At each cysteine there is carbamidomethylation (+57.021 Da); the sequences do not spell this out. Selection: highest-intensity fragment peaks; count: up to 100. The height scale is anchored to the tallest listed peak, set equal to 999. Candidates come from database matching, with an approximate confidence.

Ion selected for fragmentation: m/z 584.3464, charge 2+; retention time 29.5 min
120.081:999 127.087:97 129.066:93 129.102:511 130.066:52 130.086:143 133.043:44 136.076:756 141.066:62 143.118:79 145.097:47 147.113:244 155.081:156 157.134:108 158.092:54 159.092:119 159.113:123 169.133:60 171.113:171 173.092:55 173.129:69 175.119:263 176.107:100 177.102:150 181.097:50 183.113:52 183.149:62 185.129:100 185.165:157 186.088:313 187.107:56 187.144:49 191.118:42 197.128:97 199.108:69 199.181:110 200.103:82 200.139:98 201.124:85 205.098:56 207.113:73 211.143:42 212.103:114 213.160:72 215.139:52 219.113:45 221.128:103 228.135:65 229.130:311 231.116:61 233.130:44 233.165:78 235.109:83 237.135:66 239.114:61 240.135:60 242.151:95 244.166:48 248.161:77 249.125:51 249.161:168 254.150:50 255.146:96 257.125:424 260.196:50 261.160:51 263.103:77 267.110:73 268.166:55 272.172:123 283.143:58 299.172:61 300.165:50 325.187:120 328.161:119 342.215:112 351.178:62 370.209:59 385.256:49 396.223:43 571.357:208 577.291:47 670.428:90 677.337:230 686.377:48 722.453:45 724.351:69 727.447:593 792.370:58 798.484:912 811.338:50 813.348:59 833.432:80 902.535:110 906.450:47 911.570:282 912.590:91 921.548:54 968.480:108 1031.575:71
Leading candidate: GAGAIAGVSVLPR
Chance of being right: 99%
Monoisotopic mass: 1166.6772 Da; Precursor error: +0.9 ppm; Intensity explained: 34%; Bond coverage: 10 of 12; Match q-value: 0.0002; Source protein: Desmoplakin (DSP, A0A8V0Y884); Protein positions: 2018-2030; Observed mass: 1166.678 Da; Order not fixed by the main ion series: G1-A2, S9-V10
Interpreted peaks:
129.07 → b(2)
158.09 → a(3)
175.12 → y(1)
186.09 → b(3)
200.10 → int. AGA
228.14 → int. AGV
229.13 → a(4)
239.11 → b(4)-H2O
242.15 → int. GAI
255.15 → y(2)-NH3
257.13 → b(4)
272.17 → y(2)
342.22 → a(5)
370.21 → b(5)
385.26 → y(3)
571.36 → y(5)
670.43 → y(6)
727.45 → y(7)
798.48 → y(8)
911.57 → y(9)

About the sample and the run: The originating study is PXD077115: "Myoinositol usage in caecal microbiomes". Sample organism: Gallus gallus. The sample: material: enrichment culture cell pellet from caecal digesta; treatment: 13C-labelled myo-inositol, 1 mM; dose: 1 mM; time: 8 hour incubation; medium: anaerobic minimal medium, 39 °C. The protease here was trypsin. The instrument was Q Exactive HF, and the fragmentation method was HCD.